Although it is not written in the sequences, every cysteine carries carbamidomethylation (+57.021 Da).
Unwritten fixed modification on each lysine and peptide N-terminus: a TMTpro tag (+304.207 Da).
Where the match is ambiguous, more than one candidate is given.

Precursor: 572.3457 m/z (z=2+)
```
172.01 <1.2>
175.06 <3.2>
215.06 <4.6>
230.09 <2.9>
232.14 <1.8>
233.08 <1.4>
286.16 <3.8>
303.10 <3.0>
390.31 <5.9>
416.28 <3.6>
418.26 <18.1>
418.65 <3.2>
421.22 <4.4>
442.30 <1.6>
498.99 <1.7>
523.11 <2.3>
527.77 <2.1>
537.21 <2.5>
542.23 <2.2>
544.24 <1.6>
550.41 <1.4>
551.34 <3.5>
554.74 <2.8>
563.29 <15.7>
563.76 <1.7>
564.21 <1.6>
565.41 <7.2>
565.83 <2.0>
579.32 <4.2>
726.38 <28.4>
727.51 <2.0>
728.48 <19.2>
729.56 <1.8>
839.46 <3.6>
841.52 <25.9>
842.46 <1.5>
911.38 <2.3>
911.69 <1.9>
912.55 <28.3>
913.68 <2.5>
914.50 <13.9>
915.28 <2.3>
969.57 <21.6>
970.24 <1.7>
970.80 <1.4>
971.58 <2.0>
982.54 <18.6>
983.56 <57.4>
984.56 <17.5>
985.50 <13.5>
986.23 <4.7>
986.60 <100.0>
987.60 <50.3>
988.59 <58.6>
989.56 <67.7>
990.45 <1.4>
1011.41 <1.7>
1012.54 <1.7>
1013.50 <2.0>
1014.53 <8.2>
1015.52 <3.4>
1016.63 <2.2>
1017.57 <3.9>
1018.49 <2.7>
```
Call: LFYLAGR
Chance of being right: 99%
Chemical formula: C49[13C]7H87N11[15N]2O12
Monoisotopic mass: 1142.6773 Da
Precursor error: -0.4 ppm
Explained intensity: 29%
Cleavages seen: 6 of 6
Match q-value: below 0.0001
Protein match: DNA ligase (ligA, A0A291QFV7)
Peak assignments: [(726.38, "y(6)"), (912.55, "b(5)"), (841.52, "b(4)"), (969.57, "b(6)"), (728.48, "b(3)"), (418.26, "b(1)"), (563.29, "precursor-H2O^2"), (565.41, "b(2)"), (390.31, "a(1)"), (215.06, "y(2)-NH3"), (579.32, "y(5)"), (286.16, "y(3)-NH3"), (416.28, "y(4)"), (175.06, "y(1)"), (303.10, "y(3)"), (913.68, "b(5) iso1"), (727.51, "y(6) iso1"), (232.14, "y(2)"), (729.56, "b(3) iso1"), (842.46, "b(4) iso1")]

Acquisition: The sample was obtained from Streptomyces formicae. Recorded for this sample: material: whole-cell biomass; medium: SFM agar; time: 5 days growth. Proteolysis: trypsin. Mass spectrometer Orbitrap Eclipse, fragmentation CID. The fragment scans are low resolution (about ±0.5 m/z).